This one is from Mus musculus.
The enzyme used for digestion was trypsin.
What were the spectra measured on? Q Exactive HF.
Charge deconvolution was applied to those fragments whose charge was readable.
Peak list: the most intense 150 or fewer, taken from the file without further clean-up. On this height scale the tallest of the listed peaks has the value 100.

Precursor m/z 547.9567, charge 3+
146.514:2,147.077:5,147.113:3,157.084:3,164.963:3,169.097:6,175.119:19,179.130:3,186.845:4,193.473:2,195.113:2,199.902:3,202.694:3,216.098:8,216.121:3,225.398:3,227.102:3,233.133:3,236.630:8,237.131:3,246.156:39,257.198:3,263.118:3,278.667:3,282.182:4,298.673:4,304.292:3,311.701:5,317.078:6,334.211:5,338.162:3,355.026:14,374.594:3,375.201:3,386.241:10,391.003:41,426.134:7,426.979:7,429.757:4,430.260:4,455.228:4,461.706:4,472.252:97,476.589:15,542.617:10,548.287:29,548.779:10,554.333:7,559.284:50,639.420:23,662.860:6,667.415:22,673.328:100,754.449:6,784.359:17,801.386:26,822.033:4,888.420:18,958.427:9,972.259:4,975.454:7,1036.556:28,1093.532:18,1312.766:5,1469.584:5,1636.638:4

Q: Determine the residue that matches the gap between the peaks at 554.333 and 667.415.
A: The residue mass of leucine or isoleucine (L/I) is 113.084, which matches the gap of 113.082.

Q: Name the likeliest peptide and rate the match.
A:
1. KKEPAISSQNSPEAR	confident

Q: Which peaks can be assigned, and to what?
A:
169.097: int. PA
175.119: y1
216.098: int. SQ
227.102: int. EP
236.630: y4^2
237.131: y4^2+i
246.156: y2
257.198: b2
282.182: int. PAI
334.211: b6^2
375.201: y3
386.241: b3
455.228: y4-17
472.252: y4
554.333: b5
559.284: y5
639.420: a6
667.415: b6
673.328: y6
754.449: b7
784.359: y7-17
801.386: y7
888.420: y8
958.427: y9-17
975.454: y9

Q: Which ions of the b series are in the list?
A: b2, b3, b5, b6 and b7.

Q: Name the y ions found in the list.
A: y1, y2, y3, y4, y5, y6, y7, y8 and y9.

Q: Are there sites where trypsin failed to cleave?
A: No cut occurred after K1 and K2, so the count is 2.

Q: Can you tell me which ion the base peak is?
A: The signal at m/z 673.328 corresponds to y6, namely the last 6 residues (NSPEAR), charge 1+.